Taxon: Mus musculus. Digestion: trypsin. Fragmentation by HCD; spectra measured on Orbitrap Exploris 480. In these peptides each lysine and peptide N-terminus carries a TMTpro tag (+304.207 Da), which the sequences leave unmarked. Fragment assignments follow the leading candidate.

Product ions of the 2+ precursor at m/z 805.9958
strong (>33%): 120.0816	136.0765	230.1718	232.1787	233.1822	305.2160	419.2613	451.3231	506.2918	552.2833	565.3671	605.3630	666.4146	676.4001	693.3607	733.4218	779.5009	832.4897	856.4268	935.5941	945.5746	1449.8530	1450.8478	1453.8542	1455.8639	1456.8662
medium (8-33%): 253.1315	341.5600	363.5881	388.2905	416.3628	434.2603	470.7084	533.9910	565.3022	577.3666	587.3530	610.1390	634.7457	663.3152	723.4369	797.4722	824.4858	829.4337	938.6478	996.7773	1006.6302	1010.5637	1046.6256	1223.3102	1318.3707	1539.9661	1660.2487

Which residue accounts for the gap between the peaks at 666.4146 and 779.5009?
The spacing comes out at 113.0863. That corresponds to leucine or isoleucine (L/I), residue mass 113.0841.

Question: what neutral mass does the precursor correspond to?
Taking the proton mass 1.00728 off the m/z and then multiplying by 2 gives 1609.977 Da.

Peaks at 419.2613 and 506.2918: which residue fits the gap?
The gap amounts to 87.0305; the matching residue is serine (S) at residue mass 87.0320.

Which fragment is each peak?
{"451.3231": "y1+ +K", "565.3671": "y2+ +N", "666.4146": "y3+ +T", "779.5009": "y4+ +L", "935.5941": "y6+ +GV", "1006.6302": "y7+ +A", "419.2613": "b1+ +N", "506.2918": "b2+ +S", "605.3630": "b3+ +V", "676.4001": "b4+ +A", "733.4218": "b5+ +G", "832.4897": "b6+ +V", "945.5746": "b7+ +L", "1046.6256": "b8+ +T", "587.3530": "b3-H2O+", "577.3666": "a3+", "305.2160": "intact tag"}

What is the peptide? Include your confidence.
NSVAGVLTNK
Match confidence: very strong

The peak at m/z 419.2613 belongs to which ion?
m/z: 419.2613 | Ion: b1+ | Description: the first residue (N), charge 1+

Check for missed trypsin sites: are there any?
Zero.

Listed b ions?
b1, b2, b3, b4, b5, b6, b7 and b8.